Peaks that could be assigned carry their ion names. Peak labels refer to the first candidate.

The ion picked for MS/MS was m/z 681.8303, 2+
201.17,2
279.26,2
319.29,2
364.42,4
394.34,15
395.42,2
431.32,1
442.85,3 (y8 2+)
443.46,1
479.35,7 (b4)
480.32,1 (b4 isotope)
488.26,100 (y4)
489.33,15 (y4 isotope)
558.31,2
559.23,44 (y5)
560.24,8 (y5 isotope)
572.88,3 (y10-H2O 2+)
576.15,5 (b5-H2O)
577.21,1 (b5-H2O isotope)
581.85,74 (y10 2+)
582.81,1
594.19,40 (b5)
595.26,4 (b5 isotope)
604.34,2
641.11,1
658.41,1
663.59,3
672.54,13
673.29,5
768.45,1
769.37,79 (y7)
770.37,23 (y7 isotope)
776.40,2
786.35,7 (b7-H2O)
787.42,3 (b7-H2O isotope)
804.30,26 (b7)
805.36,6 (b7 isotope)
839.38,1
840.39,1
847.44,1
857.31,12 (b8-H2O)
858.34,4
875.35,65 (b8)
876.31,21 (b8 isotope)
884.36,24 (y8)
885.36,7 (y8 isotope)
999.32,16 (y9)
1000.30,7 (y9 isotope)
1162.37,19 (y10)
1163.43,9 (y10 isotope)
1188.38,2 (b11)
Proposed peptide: SIYDDPIAPSER (99%)
Modifications: none | Chemical formula: C59H91N15O22 | Precursor error: -0.2 ppm | Matched intensity: 90% | Bonds covered: 7 of 11 | Protein match: Myofilin (BEMITA_LOCUS5618, A0A9P0AAH1) | Location: 68-79 | Organism: Bemisia tabaci | Residues the ladder does not order: S1-I2, P6-I7, P9-E11

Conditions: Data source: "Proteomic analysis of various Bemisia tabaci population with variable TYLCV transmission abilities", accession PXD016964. Organism of origin: Bemisia tabaci. Sample conditions: material: whole adult insects; medium: cotton seedlings. Digest: trypsin. For these measurements the instrument was LTQ Orbitrap Velos. Expect fragment mass errors of up to 0.5 m/z.